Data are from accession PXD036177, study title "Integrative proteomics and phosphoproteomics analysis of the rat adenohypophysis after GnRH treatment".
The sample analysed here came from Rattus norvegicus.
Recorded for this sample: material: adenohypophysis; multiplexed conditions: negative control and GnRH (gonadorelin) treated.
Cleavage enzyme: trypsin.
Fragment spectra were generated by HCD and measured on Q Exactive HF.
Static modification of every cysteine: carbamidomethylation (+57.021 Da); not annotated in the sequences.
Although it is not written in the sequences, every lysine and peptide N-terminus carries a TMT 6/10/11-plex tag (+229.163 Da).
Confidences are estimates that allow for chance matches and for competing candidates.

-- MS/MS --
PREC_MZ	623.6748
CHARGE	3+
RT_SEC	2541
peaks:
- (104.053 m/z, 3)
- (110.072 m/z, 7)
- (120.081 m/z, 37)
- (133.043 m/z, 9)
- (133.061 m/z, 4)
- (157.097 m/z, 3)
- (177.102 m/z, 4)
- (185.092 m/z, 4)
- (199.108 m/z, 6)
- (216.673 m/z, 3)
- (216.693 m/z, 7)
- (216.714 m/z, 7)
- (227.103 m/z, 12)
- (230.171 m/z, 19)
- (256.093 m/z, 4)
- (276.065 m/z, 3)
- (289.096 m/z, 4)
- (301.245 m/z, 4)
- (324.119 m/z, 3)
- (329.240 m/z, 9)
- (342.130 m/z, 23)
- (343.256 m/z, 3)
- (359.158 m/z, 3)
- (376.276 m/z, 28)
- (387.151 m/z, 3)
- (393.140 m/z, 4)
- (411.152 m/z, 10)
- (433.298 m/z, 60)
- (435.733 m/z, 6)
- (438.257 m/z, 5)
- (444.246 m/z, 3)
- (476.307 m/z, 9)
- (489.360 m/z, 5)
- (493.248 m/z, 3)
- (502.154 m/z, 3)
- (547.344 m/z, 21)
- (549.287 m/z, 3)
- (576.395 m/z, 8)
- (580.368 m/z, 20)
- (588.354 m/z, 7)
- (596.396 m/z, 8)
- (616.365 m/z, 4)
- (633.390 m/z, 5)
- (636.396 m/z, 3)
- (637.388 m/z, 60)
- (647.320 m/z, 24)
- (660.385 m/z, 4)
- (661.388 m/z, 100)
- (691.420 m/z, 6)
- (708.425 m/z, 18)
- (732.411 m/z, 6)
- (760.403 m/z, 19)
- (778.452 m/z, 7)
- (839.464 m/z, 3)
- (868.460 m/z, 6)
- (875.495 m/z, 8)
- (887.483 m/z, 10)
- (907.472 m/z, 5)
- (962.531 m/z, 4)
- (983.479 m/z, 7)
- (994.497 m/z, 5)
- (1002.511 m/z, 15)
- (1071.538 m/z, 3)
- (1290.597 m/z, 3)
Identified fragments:
- 376.276: y1+
- 489.360: y2+
- 576.395: y3+
- 691.420: y4+
- 778.452: y5+
- 438.257: y6++
- 962.531: y7+
- 647.320: b4+
- 760.403: b5+
- 907.472: b6+
- 994.497: b7+
- 732.411: a5+
- 387.151: internal SPSD
- 120.081: imm F
- 230.171: tag ion
Peptide call: DSTNIFSPSDSLK 99%
PTMs: only the fixed ones; Precursor error: +5.0 ppm; Share of listed intensity explained: 25%; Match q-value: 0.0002; Protein: Ataxin-10 (Atxn10, Q9ER24); Location: 346-358; Residues the ladder does not order: D1-N4